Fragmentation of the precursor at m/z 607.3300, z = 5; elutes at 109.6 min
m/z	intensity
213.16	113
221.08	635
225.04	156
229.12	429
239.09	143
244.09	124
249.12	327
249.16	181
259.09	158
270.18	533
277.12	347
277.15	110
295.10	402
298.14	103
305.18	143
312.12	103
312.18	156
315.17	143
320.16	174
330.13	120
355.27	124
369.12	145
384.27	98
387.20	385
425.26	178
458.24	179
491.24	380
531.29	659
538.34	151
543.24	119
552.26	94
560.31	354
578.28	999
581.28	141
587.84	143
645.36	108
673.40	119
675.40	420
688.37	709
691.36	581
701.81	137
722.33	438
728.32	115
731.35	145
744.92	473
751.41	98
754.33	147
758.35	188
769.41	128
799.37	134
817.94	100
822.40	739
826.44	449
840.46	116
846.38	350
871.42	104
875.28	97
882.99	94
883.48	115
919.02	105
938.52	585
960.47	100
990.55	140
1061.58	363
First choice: VAVIGGGNTAVEEALYLSNIASEVHLIHR (prob. 99%)
Modified residues: none
Calculated mass: 3031.6091 Da
Mass error: +1.5 ppm
Cleavages seen: 14 of 28
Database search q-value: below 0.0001
Protein match: Thioredoxin reductase (trxB, P0A9P5)
Precursor neutral mass: 3031.614 Da
Order not shown by the fragments: V1-V3, I4-T9, V11-A14, S18-N19, S22-V24, H28-R29
Labelled peaks: y2 (312.18), y3 (425.26), y4 (538.34), y5 (675.40), y8 (990.55), y9 (1061.58), y9^2 (531.29), y10^2 (587.84), y12^2 (688.37), y13^2 (744.92), y14^2 (826.44), y15^2 (882.99), b3 (270.18), b9 (769.41), b10 (840.46), y14-NH3^2 (817.94), b9-H2O (751.41), internal EEA-H2O (312.12), internal LSN (315.17), internal EEA (330.13), y15^2 iso1 (883.48)

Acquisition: Source organism: Escherichia coli. Benchmark for protein-based stable isotope probing (Protein-SIP) algorithms. Escherichia coli was grown to near-complete labeling on M9 glucose in which 1% or 10% of the glucose was single-carbon (13C2) or fully labeled (13C1-6) 13C glucose, in triplicate cultures. Labeled cells were then mixed with unlabeled cells at fixed ratios (50% to 99% unlabeled) to test quantification of partial labeling. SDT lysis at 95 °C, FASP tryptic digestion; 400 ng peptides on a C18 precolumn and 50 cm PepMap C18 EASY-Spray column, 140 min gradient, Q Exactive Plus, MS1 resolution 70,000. Conditions of this sample: strain: K-12; material: cell pellet; medium: M9 minimal medium with glucose. The proteins had been digested by trypsin. Precursors were fragmented using HCD; instrument: Q Exactive Plus.